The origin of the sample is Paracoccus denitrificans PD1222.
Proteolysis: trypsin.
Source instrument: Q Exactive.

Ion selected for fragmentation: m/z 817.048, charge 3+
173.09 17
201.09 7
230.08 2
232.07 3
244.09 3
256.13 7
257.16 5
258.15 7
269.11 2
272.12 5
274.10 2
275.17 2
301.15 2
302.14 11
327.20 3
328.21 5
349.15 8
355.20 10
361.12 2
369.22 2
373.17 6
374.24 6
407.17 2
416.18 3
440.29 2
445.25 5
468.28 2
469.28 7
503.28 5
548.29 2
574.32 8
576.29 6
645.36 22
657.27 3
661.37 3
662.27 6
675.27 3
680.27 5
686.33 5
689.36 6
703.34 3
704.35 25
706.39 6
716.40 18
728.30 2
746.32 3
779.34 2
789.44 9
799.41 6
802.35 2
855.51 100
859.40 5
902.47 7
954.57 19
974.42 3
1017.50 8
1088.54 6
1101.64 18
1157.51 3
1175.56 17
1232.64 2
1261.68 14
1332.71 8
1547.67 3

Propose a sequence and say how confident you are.
ATGADC(cam)VALDNSVSADWAAAEVQK
Reliability: 0.99

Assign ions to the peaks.
173.09,b2
244.09,internal GAD
257.16,y2-H2O
258.15,y2-NH3
272.12,internal AAE
274.10,internal SAD
275.17,y2
301.15,b4
373.17,internal VSAD
374.24,y3
416.18,b5
503.28,y4
574.32,y5
645.36,y6
657.27,b7-H2O
675.27,b7
716.40,y7
728.30,b8-H2O
746.32,b8
859.40,b9
902.47,y8
974.42,b10
1017.50,y9
1088.54,y10
1157.51,b12-H2O
1175.56,y11
1547.67,b16

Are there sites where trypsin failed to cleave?
Count: 0.